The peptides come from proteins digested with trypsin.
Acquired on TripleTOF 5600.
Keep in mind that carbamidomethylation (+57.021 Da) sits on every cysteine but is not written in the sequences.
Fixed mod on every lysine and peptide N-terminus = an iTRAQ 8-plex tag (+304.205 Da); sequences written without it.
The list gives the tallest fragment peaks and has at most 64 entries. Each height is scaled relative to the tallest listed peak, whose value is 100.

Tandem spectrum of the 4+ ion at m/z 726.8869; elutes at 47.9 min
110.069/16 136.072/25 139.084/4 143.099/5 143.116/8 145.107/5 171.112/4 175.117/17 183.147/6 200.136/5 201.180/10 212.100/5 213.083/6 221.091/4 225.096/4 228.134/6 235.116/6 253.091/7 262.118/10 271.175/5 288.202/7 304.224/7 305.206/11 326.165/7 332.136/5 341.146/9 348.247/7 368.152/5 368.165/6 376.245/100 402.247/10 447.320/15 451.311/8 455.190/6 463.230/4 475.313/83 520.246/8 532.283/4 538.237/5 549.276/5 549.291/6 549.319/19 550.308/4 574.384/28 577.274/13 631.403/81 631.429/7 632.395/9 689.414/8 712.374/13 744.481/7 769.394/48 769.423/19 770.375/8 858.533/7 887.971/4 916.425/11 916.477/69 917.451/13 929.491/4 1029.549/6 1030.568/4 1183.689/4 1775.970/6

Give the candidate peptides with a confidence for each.
1. AVVGIGGPLDHPDQNTLFGYFNIR: 99%

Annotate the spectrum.
110.069 -> imm(H), 136.072 -> imm(Y), 143.116 -> internal-GI-CO, 171.112 -> internal-GI, 175.117 -> y1, 212.100 -> internal-GGP, 221.091 -> internal-GY, 225.096 -> internal-DH-CO, 228.134 -> internal-NI, 235.116 -> internal-HP, 253.091 -> internal-DH, 262.118 -> internal-FN, 271.175 -> y2-NH3, 288.202 -> y2, 341.146 -> internal-PDQ, 348.247 -> a1, 376.245 -> b1, 402.247 -> y3, 447.320 -> a2, 463.230 -> internal-PLDH, 475.313 -> b2, 532.283 -> y4-NH3, 549.319 -> y4, 574.384 -> b3, 631.403 -> b4, 712.374 -> y5, 744.481 -> b5, 769.394 -> y6, 858.533 -> b7, 887.971 -> b15 2+, 916.477 -> y7, 929.491 -> b16-H2O 2+, 1029.549 -> y8, 1183.689 -> b10

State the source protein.
Uncharacterized protein (Ahy_B05g074259, A0A444YYC7), residues 140 to 163.